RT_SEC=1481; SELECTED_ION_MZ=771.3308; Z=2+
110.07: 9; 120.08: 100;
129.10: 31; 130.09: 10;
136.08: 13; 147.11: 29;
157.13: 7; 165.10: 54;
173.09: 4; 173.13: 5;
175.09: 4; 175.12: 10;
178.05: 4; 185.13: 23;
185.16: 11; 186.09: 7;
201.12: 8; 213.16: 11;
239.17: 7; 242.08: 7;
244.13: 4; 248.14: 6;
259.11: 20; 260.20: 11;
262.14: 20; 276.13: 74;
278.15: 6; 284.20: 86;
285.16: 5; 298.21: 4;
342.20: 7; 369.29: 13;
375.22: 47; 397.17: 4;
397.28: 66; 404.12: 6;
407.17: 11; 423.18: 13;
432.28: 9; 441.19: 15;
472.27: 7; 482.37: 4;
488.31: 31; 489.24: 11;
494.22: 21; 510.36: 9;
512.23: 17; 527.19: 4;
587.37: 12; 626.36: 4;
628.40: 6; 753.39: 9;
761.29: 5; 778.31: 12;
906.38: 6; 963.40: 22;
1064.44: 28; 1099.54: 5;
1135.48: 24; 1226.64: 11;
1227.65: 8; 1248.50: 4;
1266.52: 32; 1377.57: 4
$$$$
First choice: FQMATGQC[+57.0215]ENPMK
ID confidence: very strong
Modified residues: carbamidomethylation on C8; Formula: C63H100N18O21S3; Error: -0.1 ppm; Cleavages seen: 9 of 12; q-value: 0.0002; Observed mass: 1540.647 Da; Residues the ladder does not order: F1-Q2, C8-E9, N10-P11
Assigned peaks: 120.08 (imm(F)), 129.10 (y1-H2O), 130.09 (y1-NH3), 147.11 (y1), 248.14 (a2), 259.11 (b2-NH3), 276.13 (b2), 278.15 (y2), 404.12 (int C[+57.0215]EN), 407.17 (b3), 489.24 (y4), 761.29 (y6-NH3), 778.31 (y6), 906.38 (y7), 963.40 (y8), 1064.44 (y9), 1135.48 (y10), 1248.50 (y11-H2O), 1266.52 (y11), 1377.57 (y12-NH3)

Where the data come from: The protein sample was treated with trypsin for digestion. Precursors were fragmented using HCD; instrument: Orbitrap Exploris 480.